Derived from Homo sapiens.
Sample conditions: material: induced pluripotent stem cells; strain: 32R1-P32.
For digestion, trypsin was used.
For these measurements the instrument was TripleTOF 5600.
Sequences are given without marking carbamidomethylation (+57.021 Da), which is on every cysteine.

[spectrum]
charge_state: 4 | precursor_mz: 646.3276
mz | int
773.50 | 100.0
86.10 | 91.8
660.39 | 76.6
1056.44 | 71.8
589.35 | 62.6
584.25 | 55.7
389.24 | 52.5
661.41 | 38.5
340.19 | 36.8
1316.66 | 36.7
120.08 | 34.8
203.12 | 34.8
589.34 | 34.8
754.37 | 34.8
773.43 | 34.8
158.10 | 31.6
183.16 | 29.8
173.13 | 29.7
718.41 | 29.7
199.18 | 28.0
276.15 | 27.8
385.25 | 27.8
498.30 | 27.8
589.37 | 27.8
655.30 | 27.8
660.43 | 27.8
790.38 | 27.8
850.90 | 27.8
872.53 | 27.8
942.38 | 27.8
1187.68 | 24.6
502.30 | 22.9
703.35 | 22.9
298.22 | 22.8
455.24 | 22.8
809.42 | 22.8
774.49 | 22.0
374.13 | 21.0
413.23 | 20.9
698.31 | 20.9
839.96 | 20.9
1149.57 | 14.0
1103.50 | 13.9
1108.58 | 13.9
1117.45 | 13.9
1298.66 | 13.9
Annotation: 86.10 is immonium L/I, 203.12 is a2+, 276.15 is y2+, 340.19 is PIE internal, 389.24 is y3+, 584.25 is PIEDE internal, 589.35 is y5+, 660.39 is y6+, 872.53 is y8+, 1056.44 is b9+, 1298.66 is y12-H2O+
First choice: MVYSTCSLNPIEDEAVIASLLEK [0.90]
Modified residues: only the fixed ones | Elemental formula: C112H184N26O39S2 | Precursor mass error: +6.1 ppm | Matched intensity: 36% | Cleavages seen: 6 of 22 | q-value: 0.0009 | Organism: Homo sapiens | Residues whose order the peaks leave open: M1-N9, P10-A15, V16-I17, S19-L20, E22-K23